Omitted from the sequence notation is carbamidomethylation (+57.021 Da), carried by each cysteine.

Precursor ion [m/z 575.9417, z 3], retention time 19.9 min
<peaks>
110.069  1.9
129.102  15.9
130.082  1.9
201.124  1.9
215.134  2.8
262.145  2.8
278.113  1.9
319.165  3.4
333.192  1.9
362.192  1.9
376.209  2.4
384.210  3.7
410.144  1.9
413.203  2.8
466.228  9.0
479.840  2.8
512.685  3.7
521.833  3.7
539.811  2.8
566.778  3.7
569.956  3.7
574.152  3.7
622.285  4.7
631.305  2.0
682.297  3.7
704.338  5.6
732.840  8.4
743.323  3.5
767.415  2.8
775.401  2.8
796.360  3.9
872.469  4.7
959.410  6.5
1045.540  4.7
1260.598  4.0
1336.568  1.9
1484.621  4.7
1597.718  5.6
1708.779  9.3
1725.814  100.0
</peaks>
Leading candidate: KLESTAHYNTDFGKD
Probability: 99%
Runners-up: none
Modifications: none | Calculated mass: 1724.8006 Da | Matched intensity: 66% | Bond coverage: 8 of 14 | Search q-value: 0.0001 | Protein: 26S protease regulatory subunit S10B B (CEY00_Acc11124, A0A2R6R1I9) | Precursor neutral mass: 1724.803 Da
Fragment ions: 1725.814 -> precursor | 466.228 -> y4 | 732.840 -> b13++ | 959.410 -> y8 | 704.338 -> b12++ | 1597.718 -> y14 | 622.285 -> b11-NH3++ | 1484.621 -> y13 | 1260.598 -> b11 | 796.360 -> y7 | 384.210 -> b7++ | 682.297 -> y6 | 319.165 -> y3 | 262.145 -> y2 | 767.415 -> b7 | 110.069 -> imm H

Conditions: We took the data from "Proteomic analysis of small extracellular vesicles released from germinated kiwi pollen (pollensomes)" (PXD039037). Organism of origin: Actinidia chinensis. Conditions of this sample: material: extracellular vesicles from pollen; treatment: germinated pollen; medium: germination medium (10% sucrose, boric acid, calcium nitrate). Proteolysis: trypsin. The measurements were made on TripleTOF 6600.